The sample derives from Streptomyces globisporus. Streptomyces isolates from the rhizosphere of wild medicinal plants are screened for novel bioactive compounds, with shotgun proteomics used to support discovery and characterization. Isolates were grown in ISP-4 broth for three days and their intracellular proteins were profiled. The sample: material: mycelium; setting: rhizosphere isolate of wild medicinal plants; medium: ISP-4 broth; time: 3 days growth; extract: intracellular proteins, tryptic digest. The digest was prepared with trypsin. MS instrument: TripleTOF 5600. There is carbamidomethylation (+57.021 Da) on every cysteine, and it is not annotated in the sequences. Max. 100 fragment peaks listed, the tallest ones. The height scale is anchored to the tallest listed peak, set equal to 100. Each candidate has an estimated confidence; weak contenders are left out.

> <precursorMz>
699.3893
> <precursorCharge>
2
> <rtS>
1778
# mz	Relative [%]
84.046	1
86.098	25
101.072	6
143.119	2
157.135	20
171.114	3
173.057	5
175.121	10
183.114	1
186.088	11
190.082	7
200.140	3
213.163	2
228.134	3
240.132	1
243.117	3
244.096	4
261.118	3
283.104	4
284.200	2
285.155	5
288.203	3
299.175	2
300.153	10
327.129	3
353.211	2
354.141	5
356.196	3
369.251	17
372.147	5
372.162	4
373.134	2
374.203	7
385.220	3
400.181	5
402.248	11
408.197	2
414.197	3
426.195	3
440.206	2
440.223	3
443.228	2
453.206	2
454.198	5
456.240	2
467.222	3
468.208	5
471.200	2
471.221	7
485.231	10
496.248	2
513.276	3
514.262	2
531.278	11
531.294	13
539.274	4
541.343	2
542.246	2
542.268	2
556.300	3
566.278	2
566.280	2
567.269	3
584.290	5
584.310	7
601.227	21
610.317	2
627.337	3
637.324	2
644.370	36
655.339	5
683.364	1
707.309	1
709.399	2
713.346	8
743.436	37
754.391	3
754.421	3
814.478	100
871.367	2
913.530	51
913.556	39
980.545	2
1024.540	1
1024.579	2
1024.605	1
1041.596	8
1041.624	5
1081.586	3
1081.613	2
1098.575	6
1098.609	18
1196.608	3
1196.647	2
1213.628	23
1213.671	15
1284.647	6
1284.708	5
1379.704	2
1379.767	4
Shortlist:
1. LADGQVAVIENLR (very strong, 99%)
Monoisotopic mass: 1396.7674 Da; Precursor mass error: -2.4 ppm; Intensity explained: 60%; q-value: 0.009; Source protein: Phosphoglycerate kinase (pgk, A0ABN8V585); Position in protein: 107-119; Peptide ends: one end was not made by the enzyme; Residues the ladder does not order: none
Fragment assignments: y7 at 814.478, y8 at 913.556, y6 at 743.436, y5 at 644.370, imm(L/I) at 86.098, a2 at 157.135, y10 at 1098.609, y11 at 1213.671, y4 at 531.294, y3 at 402.248, int. GQ at 186.088, b5 at 485.231, y1 at 175.121, b3 at 300.153, y9 at 1041.596, b6 at 584.310, imm(Q) at 101.072, int. DG at 173.057, b7 at 655.339, int. DGQV at 400.181, b5-NH3 at 468.208, int. GQV at 285.155, y12 at 1284.708, y3-NH3 at 385.220, int. VA at 171.114, y2 at 288.203, int. QV-CO at 200.140, int. QV at 228.134, b8 at 754.421, y11-NH3 at 1196.608, y4-H2O at 513.276, b5-H2O at 467.222, y5-NH3 at 627.337, b6-NH3 at 567.269, y9-NH3 at 1024.579, int. VA-CO at 143.119, b7-H2O at 637.324, y10-NH3 at 1081.613, y4-NH3 at 514.262